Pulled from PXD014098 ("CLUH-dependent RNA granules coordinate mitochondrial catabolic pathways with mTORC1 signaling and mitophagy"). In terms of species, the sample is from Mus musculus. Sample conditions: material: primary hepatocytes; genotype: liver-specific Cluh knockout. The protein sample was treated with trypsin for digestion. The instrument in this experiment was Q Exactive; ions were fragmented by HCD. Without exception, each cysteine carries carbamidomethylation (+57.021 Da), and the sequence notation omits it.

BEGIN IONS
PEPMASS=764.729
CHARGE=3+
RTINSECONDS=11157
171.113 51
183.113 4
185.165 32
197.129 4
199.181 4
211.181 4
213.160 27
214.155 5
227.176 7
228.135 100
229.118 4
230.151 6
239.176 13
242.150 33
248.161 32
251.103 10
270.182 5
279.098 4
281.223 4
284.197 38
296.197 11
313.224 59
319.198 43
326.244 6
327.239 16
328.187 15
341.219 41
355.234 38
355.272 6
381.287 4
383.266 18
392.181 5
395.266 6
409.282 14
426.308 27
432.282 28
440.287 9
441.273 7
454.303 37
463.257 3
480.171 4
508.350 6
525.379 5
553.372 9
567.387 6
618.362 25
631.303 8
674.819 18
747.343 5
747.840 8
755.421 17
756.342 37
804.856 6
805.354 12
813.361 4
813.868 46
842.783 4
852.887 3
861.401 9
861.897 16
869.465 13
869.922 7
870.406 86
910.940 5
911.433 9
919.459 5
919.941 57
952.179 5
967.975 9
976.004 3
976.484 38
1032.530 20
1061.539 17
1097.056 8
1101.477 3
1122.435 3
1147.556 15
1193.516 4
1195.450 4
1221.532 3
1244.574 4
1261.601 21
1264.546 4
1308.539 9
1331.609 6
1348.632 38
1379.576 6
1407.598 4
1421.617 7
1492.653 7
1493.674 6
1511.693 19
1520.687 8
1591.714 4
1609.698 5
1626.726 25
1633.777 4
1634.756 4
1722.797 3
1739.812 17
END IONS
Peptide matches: {"VAGLLVLN[Deamidated]YSNDYNHWLATK": "99%"}
PTMs: deamidation on N8
Calculated monoisotopic mass: 2291.1586 Da
From protein: Carbamoyl-phosphate synthase [ammonia], mitochondrial (Cps1, Q8C196)
Location: 128-147
Organism: Mus musculus
Assignments: 171.113 b2; 185.165 internal LV-28; 199.181 internal LL-28; 213.160 internal LV; 227.176 internal LL; 228.135 b3; 229.118 internal LN[Deamidated]; 230.151 y2-18; 242.150 internal AGL; 248.161 y2; 251.103 internal YS; 279.098 internal N[Deamidated]Y; 284.197 internal GLL; 313.224 a4; 319.198 y3; 326.244 internal LLV; 328.187 internal VLN[Deamidated]; 341.219 b4; 355.234 internal AGLL; 383.266 internal GLLV; 392.181 internal LN[Deamidated]Y; 426.308 a5; 432.282 y4; 441.273 internal LVLN[Deamidated]; 454.303 b5; 480.171 internal N[Deamidated]YSN; 525.379 a6; 553.372 b6; 618.362 y5; 631.303 y10^2+; 674.819 y11^2+; 747.343 y12-18^2+; 747.840 y12-17^2+; 755.421 y6; 804.856 y13-18^2+; 805.354 y13-17^2+; 813.868 y13^2+; 861.401 y14-18^2+; 861.897 y14-17^2+; 869.465 y7; 870.406 y14^2+; 910.940 y15-18^2+; 911.433 y15-17^2+; 919.941 y15^2+; 967.975 y16-17^2+; 976.484 y16^2+; 1032.530 y8; 1061.539 y18^2+; 1097.056 y19^2+; 1147.556 y9; 1244.574 y10-17; 1261.601 y10; 1331.609 y11-17; 1348.632 y11; 1493.674 y12-18; 1511.693 y12; 1609.698 y13-17; 1626.726 y13; 1739.812 y14